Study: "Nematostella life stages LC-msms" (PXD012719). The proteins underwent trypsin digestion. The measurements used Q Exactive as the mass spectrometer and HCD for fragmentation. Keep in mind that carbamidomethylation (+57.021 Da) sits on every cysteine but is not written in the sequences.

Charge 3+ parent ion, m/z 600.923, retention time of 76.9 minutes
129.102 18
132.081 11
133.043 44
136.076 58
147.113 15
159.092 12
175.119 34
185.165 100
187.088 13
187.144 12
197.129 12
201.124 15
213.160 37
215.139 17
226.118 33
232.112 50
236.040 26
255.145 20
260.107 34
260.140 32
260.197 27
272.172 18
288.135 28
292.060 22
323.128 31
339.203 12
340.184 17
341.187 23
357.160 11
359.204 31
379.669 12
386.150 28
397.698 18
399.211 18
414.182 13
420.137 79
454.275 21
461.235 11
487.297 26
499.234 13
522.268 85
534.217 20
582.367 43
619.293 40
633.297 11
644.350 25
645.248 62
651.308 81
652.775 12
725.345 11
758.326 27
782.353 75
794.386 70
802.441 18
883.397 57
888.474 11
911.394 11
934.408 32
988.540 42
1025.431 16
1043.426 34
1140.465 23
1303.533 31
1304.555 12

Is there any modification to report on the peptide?
No, none to report.

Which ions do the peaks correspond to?
a1 at 133.043 | imm. Y at 136.076 | y1 at 175.119 | int. PQ at 226.118 | a2 at 232.112 | y2-17 at 255.145 | b2 at 260.107 | y2 at 272.172 | int. PQI at 339.203 | int. VCP at 357.160 | y3 at 359.204 | int. CPQ at 386.150 | b3 at 420.137 | int. CPQI at 499.234 | y4 at 522.268 | y5-18 at 633.297 | b5 at 645.248 | y5 at 651.308 | b6 at 758.326 | y6 at 782.353 | y7 at 883.397 | y8 at 1043.426

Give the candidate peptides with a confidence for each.
CVCPQICTMEYSPR
Match confidence: 99%
Alternative assignments: none

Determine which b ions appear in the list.
b2, b3, b5 and b6.

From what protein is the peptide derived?
Kazal-like domain-containing protein (NEMVEDRAFT_v1g2890, A7S1Y7), residues 99 to 112; the same sequence is also encoded elsewhere (other genes: 1).

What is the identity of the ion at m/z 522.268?
The ion y4 accounts for m/z 522.268: the last 4 residues (YSPR), charge 1+.